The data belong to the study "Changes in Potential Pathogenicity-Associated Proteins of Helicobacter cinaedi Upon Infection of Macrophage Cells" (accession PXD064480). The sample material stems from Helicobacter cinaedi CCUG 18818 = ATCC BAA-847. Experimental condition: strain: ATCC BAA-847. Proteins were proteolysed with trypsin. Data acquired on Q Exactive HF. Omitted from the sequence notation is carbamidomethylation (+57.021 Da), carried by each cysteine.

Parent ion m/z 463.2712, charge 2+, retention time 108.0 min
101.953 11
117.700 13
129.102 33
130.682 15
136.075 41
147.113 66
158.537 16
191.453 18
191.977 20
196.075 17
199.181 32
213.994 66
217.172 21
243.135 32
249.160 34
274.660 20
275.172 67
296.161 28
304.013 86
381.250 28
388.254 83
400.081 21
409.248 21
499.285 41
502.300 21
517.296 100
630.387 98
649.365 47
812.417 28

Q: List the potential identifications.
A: (pyro)-QALLELGAK (99%)

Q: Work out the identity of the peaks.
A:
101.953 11 n/a
117.700 13 n/a
129.102 33 y1-H2O+
130.682 15 n/a
136.075 41 n/a
147.113 66 y1+
158.537 16 n/a
191.453 18 n/a
191.977 20 n/a
196.075 17 n/a
199.181 32 n/a
213.994 66 n/a
217.172 21 n/a
243.135 32 internal LE
249.160 34 n/a
274.660 20 n/a
275.172 67 y3+
296.161 28 b3+
304.013 86 n/a
381.250 28 a4+
388.254 83 y4+
400.081 21 n/a
409.248 21 b4+
499.285 41 y5-H2O+
502.300 21 n/a
517.296 100 y5+
630.387 98 y6+
649.365 47 n/a
812.417 28 n/a

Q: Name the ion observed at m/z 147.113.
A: m/z 147.113 is assigned as y1+, that is, the last residue (K), charge 1+.

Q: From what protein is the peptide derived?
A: Molybdopterin molybdenumtransferase (moeA_2, A0AAI8MNR8), residues 257 to 265.

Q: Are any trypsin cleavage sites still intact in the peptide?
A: The peptide contains none.